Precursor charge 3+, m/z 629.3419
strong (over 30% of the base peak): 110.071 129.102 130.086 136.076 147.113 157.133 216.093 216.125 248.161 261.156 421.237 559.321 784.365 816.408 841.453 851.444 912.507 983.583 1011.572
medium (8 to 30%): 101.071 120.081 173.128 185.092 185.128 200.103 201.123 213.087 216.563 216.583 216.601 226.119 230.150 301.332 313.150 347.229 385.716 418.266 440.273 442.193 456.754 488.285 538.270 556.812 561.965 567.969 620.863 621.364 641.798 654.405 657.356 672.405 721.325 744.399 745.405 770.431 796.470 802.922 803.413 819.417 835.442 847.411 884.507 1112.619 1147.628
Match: ALPDTQITSYAATLHRK
Reliability: 99%
Modified residues: none | Share of listed intensity explained: 32% | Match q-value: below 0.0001 | Source protein: Hyccin 2 (Hycc2, Q8C729) | Residues: 18-34
Peak identities: 136.076 -> immonium Y | 157.133 -> a2 | 129.102 -> y1-H2O | 147.113 -> y1 | 110.071 -> immonium H | 130.086 -> y1-NH3 | 851.444 -> y15^2 | 185.128 -> b2 | 567.969 -> y15^3 | 1147.628 -> y10 | 745.405 -> y13^2 | 796.470 -> y7 | 654.405 -> y5 | 802.922 -> y14^2 | 101.071 -> immonium Q | 440.273 -> y3 | 442.193 -> internal PDTQ
Looks chimeric with: VTARTGASCPSGGHVADIYLANINK (4+), giving 201.123 -> b2 | 261.156 -> y2 | 488.285 -> y4 | 559.321 -> y5 | 672.405 -> y6 | 744.399 -> b8 | 847.411 -> b9

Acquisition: In terms of species, the sample is from Mus musculus. The sample: strain: C57BL/10J; extract: SDS lysate, MED FASP LysC and trypsin digest. Digestion: trypsin. These are HCD spectra acquired on Q Exactive HF.